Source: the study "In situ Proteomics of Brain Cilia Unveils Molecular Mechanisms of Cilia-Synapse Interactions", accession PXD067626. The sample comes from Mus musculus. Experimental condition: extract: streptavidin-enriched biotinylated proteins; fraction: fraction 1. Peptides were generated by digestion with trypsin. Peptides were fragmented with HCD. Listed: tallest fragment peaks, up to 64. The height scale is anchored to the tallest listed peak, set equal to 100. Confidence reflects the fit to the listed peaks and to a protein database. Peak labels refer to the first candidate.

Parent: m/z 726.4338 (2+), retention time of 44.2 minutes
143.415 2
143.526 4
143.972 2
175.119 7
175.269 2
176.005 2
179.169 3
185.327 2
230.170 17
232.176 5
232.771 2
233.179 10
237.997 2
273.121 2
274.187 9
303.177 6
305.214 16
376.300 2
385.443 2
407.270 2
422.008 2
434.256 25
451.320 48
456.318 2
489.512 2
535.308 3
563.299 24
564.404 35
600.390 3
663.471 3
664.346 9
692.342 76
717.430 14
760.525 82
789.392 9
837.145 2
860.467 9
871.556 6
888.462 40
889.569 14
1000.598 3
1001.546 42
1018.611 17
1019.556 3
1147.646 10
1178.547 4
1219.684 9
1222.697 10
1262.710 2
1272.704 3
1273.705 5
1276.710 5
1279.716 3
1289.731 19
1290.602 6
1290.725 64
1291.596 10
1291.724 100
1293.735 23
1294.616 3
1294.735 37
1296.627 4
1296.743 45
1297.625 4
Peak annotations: 451.320 [y1 +K(+304.21)]; 564.404 [y2 +I]; 663.471 [y3 +V]; 760.525 [y4 +P]; 889.569 [y5 +E]; 1018.611 [y6 +E]; 434.256 [b1 +(+304.21)-E]; 563.299 [b2 +E]; 692.342 [b3 +E]; 789.392 [b4 +P]; 888.462 [b5 +V]; 1001.546 [b6 +I]; 871.556 [y5-H2O]; 1000.598 [y6-H2O]; 535.308 [a2]; 664.346 [a3]; 860.467 [a5]; 717.430 [precursor-H2O++]; 305.214 [tag ion]
Shortlist:
1) (+304.21)-EEEPVIK(+304.21)	99%
Mods: a TMTpro tag on the N-terminus and a TMTpro tag on K7 | Chemical formula: C53[13C]14H112N10[15N]4O20 | Calculated mass: 1450.8528 Da | Explained intensity: 51% | Cleavages seen: 6 of 6 | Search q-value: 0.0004 | From protein: Autophagy-related protein 2 homolog B (Atg2b, Q80XK6) | Residues: 1504-1510 | Species: Mus musculus